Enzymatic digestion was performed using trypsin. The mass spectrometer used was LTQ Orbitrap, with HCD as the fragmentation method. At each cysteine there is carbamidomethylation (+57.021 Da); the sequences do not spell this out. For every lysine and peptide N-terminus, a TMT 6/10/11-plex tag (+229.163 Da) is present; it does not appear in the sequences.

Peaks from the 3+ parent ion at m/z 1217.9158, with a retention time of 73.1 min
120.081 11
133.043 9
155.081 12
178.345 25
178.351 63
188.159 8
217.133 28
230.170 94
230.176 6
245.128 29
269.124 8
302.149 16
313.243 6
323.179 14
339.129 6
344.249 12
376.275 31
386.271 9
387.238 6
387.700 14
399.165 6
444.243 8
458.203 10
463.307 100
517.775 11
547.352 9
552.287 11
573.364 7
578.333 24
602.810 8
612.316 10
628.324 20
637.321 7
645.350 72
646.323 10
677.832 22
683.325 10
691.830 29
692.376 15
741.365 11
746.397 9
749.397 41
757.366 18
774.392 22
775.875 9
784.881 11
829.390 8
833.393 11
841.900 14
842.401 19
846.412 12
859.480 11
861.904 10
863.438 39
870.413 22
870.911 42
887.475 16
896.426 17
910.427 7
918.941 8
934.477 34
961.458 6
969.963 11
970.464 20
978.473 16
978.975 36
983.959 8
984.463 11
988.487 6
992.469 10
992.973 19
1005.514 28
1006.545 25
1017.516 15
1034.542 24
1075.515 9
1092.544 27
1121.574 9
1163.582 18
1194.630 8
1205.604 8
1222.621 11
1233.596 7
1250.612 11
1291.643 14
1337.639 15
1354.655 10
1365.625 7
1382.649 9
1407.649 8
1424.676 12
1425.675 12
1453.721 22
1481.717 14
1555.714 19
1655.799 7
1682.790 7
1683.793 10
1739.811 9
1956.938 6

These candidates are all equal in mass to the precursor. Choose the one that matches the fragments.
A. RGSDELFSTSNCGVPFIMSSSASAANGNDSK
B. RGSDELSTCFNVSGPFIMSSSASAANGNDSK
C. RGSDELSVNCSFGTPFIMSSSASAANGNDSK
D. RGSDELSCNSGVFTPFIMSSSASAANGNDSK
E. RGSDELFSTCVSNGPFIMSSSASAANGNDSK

Answer E: RGSDELFSTCVSNGPFIMSSSASAANGNDSK. b and y ion matches: 29 for A, 29 for B, 25 for C, 25 for D and 36 for E.

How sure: confident
Explained peaks:
463.307 → y2
230.170 → tag ion
645.350 → b4
870.911 → b14^2 iso1
749.397 → y5
863.438 → y6
934.477 → y7
376.275 → y1
245.128 → int PF
691.830 → b10^2
217.133 → int PF-28
1005.514 → y8
1092.544 → y9
1006.545 → a7
1034.542 → b7
578.333 → y3
1453.721 → a11
870.413 → b14^2
774.392 → b5
628.324 → b4-17
1555.714 → y14
992.973 → b16^2 iso1
842.401 → b13^2 iso1
757.366 → b5-17
1163.582 → y10
302.149 → int GPF
887.475 → b6
1337.639 → y12
692.376 → y4
1017.516 → b7-17
323.179 → b4^2
1481.717 → b11
841.900 → b13^2
387.700 → b5^2
155.081 → int GP
846.412 → y6-17
1425.675 → y13 iso1
1424.676 → y13
833.393 → b13-17^2
784.881 → b12^2
984.463 → b16-17^2 iso1
1250.612 → y11
517.775 → b7^2
741.365 → b11^2
120.081 → imm F
859.480 → a6
1222.621 → b9
552.287 → b8-18^2
992.469 → b16^2
1354.655 → a10
1683.793 → b13 iso1
861.904 → b14-17^2
1382.649 → b10
1075.515 → y9-17
1739.811 → b14
386.271 → b1
1121.574 → b8
746.397 → a5
133.043 → imm C(cam)
775.875 → b12-18^2
918.941 → b15^2
1194.630 → a9
444.243 → b6^2
1205.604 → b9-17
983.959 → b16-17^2
602.810 → b9-18^2
269.124 → int NGP
1407.649 → y13-17
1233.596 → y11-17
1365.625 → b10-17
910.427 → b15-17^2
1682.790 → b13
988.487 → y8-17